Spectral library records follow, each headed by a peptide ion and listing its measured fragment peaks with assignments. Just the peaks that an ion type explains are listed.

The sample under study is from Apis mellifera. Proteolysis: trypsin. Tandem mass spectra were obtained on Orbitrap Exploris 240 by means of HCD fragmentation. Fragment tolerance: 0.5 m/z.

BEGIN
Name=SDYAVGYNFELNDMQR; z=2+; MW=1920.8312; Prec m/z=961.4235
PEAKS
{1485.84, 10.9} (y(12))
{1386.77, 50.7} (y(11))
{1329.69, 10.5} (y(10))
{1166.59, 19.6} (y(9))
{1052.58, 15.3} (y(8))
{906.56, 13.5} (y(7) isotope)
{905.53, 19.8} (y(7))
{776.48, 22.7} (y(6))
{663.34, 17.9} (y(5))
{549.34, 15.0} (y(4))
{438.28, 18.9} (b(4) isotope)
{437.29, 46.1} (b(4))
{434.30, 49.9} (y(3))
{409.27, 12.2} (a(4))
{367.25, 25.3} (b(3) isotope)
{366.20, 100.0} (b(3))
{303.26, 10.9} (y(2))
{203.13, 19.5} (b(2))
{175.24, 31.8} (y(1))
END
Reliability: 99%

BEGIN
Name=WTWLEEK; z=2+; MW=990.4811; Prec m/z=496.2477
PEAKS
{805.46, 17.8} (y(6))
{704.43, 22.5} (y(5))
{518.37, 48.7} (y(4))
{446.29, 14.7} (a(3))
{405.28, 28.3} (y(3))
{288.22, 36.9} (b(2))
{276.26, 45.5} (y(2))
{270.20, 17.7} (b(2)-H2O)
{260.15, 25.7} (a(2))
{258.21, 37.7} (y(2)-H2O)
{147.21, 45.1} (y(1))
{130.18, 100.0} (y(1)-NH3)
{129.21, 41.9} (y(1)-H2O)
END
Reliability: 99%

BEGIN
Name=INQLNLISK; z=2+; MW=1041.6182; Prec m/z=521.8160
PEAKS
{930.55, 20.0} (y(8) isotope)
{929.63, 33.4} (y(8))
{815.62, 28.0} (y(7))
{798.60, 24.6} (y(7)-NH3)
{688.58, 16.2} (y(6) isotope)
{687.57, 53.0} (y(6))
{583.42, 31.3} (b(5))
{575.43, 17.6} (y(5) isotope)
{574.42, 56.5} (y(5))
{469.31, 22.7} (b(4))
{460.41, 29.7} (y(4))
{452.37, 25.2} (b(4)-NH3)
{356.24, 44.3} (b(3))
{347.27, 36.8} (y(3))
{339.20, 51.3} (b(3)-NH3)
{234.22, 99.5} (y(2))
{228.22, 100.0} (b(2))
{211.20, 36.1} (b(2)-NH3)
{200.17, 35.0} (a(2))
{147.19, 31.9} (y(1))
{129.17, 26.2} (y(1)-H2O)
END
Reliability: 99%

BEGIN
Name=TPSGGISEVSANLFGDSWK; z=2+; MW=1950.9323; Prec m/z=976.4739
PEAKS
{1124.62, 36.8} (y(10))
{967.56, 35.3} (parent-H2O^2)
{739.45, 63.4} (y(6))
{592.34, 95.7} (y(5))
{513.34, 40.3} (b(6))
{495.37, 36.9} (b(6)-H2O)
{485.36, 91.4} (a(6))
{420.34, 72.3} (y(3))
{400.26, 78.9} (b(5))
{382.27, 64.4} (b(5)-H2O)
{333.28, 52.4} (y(2))
{268.20, 32.9} (b(3)-H2O)
{199.22, 89.9} (b(2))
{171.22, 100.0} (a(2))
{159.20, 68.8} (immonium W)
{147.23, 38.2} (y(1))
END
Reliability: 99%

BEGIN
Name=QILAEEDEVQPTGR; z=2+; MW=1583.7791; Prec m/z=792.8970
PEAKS
{1343.85, 17.1} (y(12))
{1230.72, 16.1} (y(11))
{1159.61, 11.9} (y(10))
{1030.62, 15.4} (y(9))
{901.51, 15.9} (y(8))
{786.49, 16.4} (y(7))
{672.34, 12.0} (y(12)^2)
{657.37, 14.8} (y(6))
{558.32, 16.5} (y(5))
{541.27, 10.4} (y(5)-NH3)
{430.32, 61.7} (y(4))
{413.23, 11.5} (y(4)-NH3)
{409.37, 12.2} (b(4)-NH3)
{355.23, 17.9} (b(3))
{338.24, 33.7} (b(3)-NH3)
{337.28, 14.7} (b(3)-H2O)
{242.19, 43.3} (b(2))
{224.25, 30.0} (b(2)-H2O)
{214.23, 100.0} (a(2))
{175.14, 15.4} (y(1))
END
Reliability: 99%